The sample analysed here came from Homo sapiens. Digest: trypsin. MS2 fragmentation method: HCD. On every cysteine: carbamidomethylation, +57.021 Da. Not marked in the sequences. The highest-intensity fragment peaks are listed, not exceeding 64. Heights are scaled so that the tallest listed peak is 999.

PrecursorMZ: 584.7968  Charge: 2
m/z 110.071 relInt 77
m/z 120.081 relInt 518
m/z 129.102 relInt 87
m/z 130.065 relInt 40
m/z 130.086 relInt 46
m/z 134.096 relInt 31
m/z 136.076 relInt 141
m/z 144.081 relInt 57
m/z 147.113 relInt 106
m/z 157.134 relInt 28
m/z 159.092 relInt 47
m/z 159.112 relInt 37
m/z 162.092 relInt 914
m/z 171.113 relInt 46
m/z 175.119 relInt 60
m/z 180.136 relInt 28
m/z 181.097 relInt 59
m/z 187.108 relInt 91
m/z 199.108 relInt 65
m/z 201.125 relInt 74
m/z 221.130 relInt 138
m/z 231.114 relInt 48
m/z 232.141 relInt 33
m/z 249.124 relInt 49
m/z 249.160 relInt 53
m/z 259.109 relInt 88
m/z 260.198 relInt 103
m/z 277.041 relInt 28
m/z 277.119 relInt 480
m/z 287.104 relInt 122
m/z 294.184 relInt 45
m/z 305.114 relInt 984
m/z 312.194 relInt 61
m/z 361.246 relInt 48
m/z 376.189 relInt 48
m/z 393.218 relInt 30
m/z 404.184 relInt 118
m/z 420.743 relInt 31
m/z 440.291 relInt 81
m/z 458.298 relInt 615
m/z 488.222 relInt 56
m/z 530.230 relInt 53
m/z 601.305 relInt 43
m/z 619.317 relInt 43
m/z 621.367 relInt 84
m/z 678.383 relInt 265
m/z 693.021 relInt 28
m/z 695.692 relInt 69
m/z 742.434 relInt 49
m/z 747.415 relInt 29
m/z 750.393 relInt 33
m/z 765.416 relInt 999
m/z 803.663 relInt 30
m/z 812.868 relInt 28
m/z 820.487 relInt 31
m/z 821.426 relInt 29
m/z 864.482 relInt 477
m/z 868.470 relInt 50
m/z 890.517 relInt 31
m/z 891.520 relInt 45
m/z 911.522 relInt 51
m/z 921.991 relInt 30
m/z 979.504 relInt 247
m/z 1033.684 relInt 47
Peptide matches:
* (ac)-FDVSGYPTIK (about even, 50%)
* (ac)-FDVSGYPTLK (about even, 50%)
Measured neutral mass: 1167.579 Da
Explained peaks (first sequence):
y1+	147.113
y2+	260.198
y3+	361.246
y4+	458.298
y5+	621.367
y6+	678.383
y7+	765.416
y8+	864.482
y9+	979.504
b2+	305.114
b3+	404.184
y1-H2O+	129.102
y1-NH3+	130.086
y4-H2O+	440.291
y7-H2O+	747.415
b2-H2O+	287.104
b5-H2O+	530.230
a1+	162.092
a2+	277.119
a3+	376.189
internal-VS-CO	159.112
internal-PT-CO	171.113
internal-PT-H2O	181.097
internal-VS	187.108
internal-PT	199.108
internal-PTI-H2O	294.184
internal-PTI	312.194
immonium F	120.081
immonium Y	136.076